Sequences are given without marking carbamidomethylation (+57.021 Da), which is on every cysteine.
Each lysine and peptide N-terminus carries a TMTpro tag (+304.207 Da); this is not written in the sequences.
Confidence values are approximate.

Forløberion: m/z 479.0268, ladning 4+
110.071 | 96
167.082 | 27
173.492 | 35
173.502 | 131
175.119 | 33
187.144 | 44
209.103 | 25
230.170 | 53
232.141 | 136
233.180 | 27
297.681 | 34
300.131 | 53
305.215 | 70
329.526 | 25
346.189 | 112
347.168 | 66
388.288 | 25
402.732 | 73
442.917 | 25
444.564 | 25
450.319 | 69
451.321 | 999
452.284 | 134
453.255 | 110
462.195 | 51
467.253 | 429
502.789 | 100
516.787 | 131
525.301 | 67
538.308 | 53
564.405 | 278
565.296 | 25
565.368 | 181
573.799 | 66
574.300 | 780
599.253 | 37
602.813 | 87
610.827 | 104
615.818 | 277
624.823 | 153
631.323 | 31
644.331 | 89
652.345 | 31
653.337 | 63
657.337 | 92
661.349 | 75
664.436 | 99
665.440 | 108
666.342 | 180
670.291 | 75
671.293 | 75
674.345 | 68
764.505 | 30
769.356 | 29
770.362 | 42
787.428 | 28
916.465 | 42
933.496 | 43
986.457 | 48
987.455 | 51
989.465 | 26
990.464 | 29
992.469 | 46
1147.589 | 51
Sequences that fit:
1. DRDLEVDTTLK (confidence 99%)
Mass error: +1.0 ppm | Cleavages seen: 8 of 10 | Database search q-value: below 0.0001 | Protein match: Collagen alpha-1(I) chain (Col1a1, P11087) | Taxon: Mus musculus | Precursor neutral mass: 1912.078 Da
Annotated peaks:
110.071 | 96 (unassigned)
167.082 | 27 (unassigned)
173.492 | 35 (unassigned)
173.502 | 131 (unassigned)
175.119 | 33 (unassigned)
187.144 | 44 (unassigned)
209.103 | 25 (unassigned)
230.170 | 53 (unassigned)
232.141 | 136 (unassigned)
233.180 | 27 (unassigned)
297.681 | 34 (unassigned)
300.131 | 53 (unassigned)
305.215 | 70 (whole tag)
329.526 | 25 (unassigned)
346.189 | 112 (b3(2+))
347.168 | 66 (unassigned)
388.288 | 25 (unassigned)
402.732 | 73 (b4(2+))
442.917 | 25 (unassigned)
444.564 | 25 (unassigned)
450.319 | 69 (unassigned)
451.321 | 999 (y1)
452.284 | 134 (unassigned)
453.255 | 110 (unassigned)
462.195 | 51 (unassigned)
467.253 | 429 (b5(2+))
502.789 | 100 (unassigned)
516.787 | 131 (b6(2+))
525.301 | 67 (unassigned)
538.308 | 53 (unassigned)
564.405 | 278 (y2)
565.296 | 25 (b7-18(2+))
565.368 | 181 (unassigned)
573.799 | 66 (unassigned)
574.300 | 780 (b7(2+))
599.253 | 37 (unassigned)
602.813 | 87 (unassigned)
610.827 | 104 (unassigned)
615.818 | 277 (b8-18(2+))
624.823 | 153 (b8(2+))
631.323 | 31 (unassigned)
644.331 | 89 (unassigned)
652.345 | 31 (unassigned)
653.337 | 63 (unassigned)
657.337 | 92 (unassigned)
661.349 | 75 (unassigned)
664.436 | 99 (unassigned)
665.440 | 108 (unassigned)
666.342 | 180 (b9-18(2+))
670.291 | 75 (unassigned)
671.293 | 75 (unassigned)
674.345 | 68 (b3-17)
764.505 | 30 (unassigned)
769.356 | 29 (unassigned)
770.362 | 42 (unassigned)
787.428 | 28 (b4-17)
916.465 | 42 (b5-17)
933.496 | 43 (b5)
986.457 | 48 (unassigned)
987.455 | 51 (unassigned)
989.465 | 26 (unassigned)
990.464 | 29 (unassigned)
992.469 | 46 (unassigned)
1147.589 | 51 (b7)
Looks chimeric with: FLVVAHDDGR (3+, m/z 478.27): 175.119: y1 | 232.141: y2 | 347.168: y3 | 462.195: y4 | 565.368: b2 | 599.253: y5 | 664.436: b3 | 670.291: y6 | 769.356: y7

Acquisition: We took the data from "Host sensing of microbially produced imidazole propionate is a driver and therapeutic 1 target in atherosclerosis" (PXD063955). Sample species: Mus musculus. Cells lysed in 2% SDS/TCEP buffer with protease and phosphatase inhibitors, boiled, clarified; protein digested and analysed by LC-MS/MS on an Orbitrap Fusion, likely isobaric-labelled multiplexes with peptide fractions. Protease used: trypsin. The mass spectrometer used was Orbitrap Fusion, with HCD as the fragmentation method.